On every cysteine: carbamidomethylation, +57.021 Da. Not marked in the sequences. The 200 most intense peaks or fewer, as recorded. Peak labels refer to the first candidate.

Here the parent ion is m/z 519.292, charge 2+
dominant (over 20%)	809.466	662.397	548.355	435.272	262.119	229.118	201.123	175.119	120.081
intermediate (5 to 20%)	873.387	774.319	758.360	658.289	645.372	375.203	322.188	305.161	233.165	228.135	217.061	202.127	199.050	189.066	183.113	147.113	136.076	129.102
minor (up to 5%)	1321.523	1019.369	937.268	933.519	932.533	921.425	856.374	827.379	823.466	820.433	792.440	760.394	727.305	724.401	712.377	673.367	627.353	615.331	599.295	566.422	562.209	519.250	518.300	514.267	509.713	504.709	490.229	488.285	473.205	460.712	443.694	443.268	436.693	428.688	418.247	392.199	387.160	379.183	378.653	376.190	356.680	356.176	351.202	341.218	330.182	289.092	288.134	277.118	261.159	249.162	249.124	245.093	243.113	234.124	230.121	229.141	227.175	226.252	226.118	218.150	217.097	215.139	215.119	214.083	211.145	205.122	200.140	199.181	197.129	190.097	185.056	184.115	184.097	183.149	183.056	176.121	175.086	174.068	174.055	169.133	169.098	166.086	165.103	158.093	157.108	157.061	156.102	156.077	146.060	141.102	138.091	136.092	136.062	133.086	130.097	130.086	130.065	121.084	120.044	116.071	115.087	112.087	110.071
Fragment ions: y1 175.12, y2 322.19, y3 435.27, y4 548.36, y5 662.40, y6 809.47, b2 229.12, b3 376.19, b4 490.23, y1-18 157.11, y1-17 158.09, y2-17 305.16, y3-17 418.25, y5-17 645.37, y6-17 792.44, b4-17 473.21, a2 201.12, internal IL-28 199.18, internal NI-28 200.14, internal IL 227.18, internal NI 228.14, internal LF-28 233.17, internal FN-28 234.12, internal LF 261.16, internal FN 262.12, internal NIL 341.22, internal LFN 375.20, internal LFNI 488.29, imm R-17 112.09, imm F 120.08, imm F M+1 121.08, y1 M+1 176.12, a2 M+1 202.13, internal NI M+1 229.14, b2 M+1 230.12
Best match: DLFNILFR (confidence 99%)
Modifications: none
Formula: C50H76N12O12
Monoisotopic mass: 1036.5706 Da
Bonds covered: 6 of 7
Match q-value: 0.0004
Measured neutral mass: 1036.569 Da
Residues whose order the peaks leave open: D1-L2

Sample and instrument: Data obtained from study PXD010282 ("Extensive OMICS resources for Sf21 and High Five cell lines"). The study's record names Spodoptera frugiperda and Trichoplusia ni. The sample: strain: Sf21; material: cells; extract: tryptic peptides, high pH reversed-phase prefractionated; method: MaxQuant Andromeda peak list, HCD FTMS. The peptides come from proteins digested with trypsin. Fragment m/z values are singly charged equivalents where a charge could be assigned, and as recorded otherwise.